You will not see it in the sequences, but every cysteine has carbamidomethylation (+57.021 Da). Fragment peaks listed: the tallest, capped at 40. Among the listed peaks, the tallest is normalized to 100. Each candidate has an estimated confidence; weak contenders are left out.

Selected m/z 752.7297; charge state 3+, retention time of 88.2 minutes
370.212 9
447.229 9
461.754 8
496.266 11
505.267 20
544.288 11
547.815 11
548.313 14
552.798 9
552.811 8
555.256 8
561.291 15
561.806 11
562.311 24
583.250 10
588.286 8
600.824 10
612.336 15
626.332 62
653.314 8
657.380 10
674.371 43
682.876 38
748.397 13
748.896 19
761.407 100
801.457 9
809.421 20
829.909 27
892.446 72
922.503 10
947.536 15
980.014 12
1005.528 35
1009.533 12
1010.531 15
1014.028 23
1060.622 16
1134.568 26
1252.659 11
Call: DSKDHLIISIELMSIDDIAK (99%)
Modifications: none
Calculated mass: 2255.1719 Da
Explained intensity: 69%
Bond coverage: 10 of 19
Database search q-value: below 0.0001
Measured neutral mass: 2255.167 Da
Order not shown by the fragments: D1-H5, D16-K20
Ion assignments:
m/z 761.407: y7
m/z 892.446: y8
m/z 626.332: b11++
m/z 674.371: y6
m/z 682.876: b12++
m/z 1005.528: y9
m/z 1134.568: y10
m/z 809.421: b7
m/z 505.267: b9++
m/z 748.896: b13++ 13C
m/z 1010.531: b9 13C
m/z 561.291: y5
m/z 748.397: b13++
m/z 1009.533: b9
m/z 561.806: b10++
m/z 496.266: b9-H2O++
m/z 922.503: b8
m/z 583.250: b5
m/z 461.754: b8++
m/z 555.256: a5
m/z 552.811: b10-H2O++

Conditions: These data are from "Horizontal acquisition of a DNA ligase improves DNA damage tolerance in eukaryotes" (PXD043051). The sample originates from Adineta vaga. Peptides were generated by digestion with trypsin. Acquired on timsTOF Pro.